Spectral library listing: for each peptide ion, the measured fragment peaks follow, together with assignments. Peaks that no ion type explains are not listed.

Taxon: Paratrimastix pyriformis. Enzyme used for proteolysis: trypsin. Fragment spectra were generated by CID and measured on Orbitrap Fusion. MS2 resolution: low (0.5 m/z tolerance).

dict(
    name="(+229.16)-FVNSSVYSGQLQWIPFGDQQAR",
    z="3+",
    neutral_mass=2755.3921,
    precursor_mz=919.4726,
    mass=[459.9,476.3,484.3,502.3,503.2,617.3,673.3,674.3,677.3,706.6,764.4,770.7,821.4,845.5,854.7,863.3,866.1,900.4,901.5,902.3,1026.6,1027.7,1031.6,1032.6,1113.6,1217.7,1218.7,1298.8,1299.7,1411.9,1412.9,1540.0,1540.9,1839.1],
    intensity=[8,3,5,33,6,3,5,10,7,44,4,13,3,5,5,100,5,14,21,6,20,9,19,11,4,9,6,5,4,7,6,5,4,3],
    annotation=["y8^2+","b2","y4-H2O","y4","y4 M+1","y5","y11^2+","y6","b4","b11^2+","b5","b12^2+","y7","b6-H2O","b13-H2O^2+","b13^2+ or b6","y15^2+","y8-H2O","y8-NH3","y8-NH3 M+1","b7","b7 M+1","y9","y9 M+1","b8","y10","y10 M+1","b10","b10 M+1","b11","b11 M+1","b12","b12 M+1","b14"]
)
Estimated confidence: 99%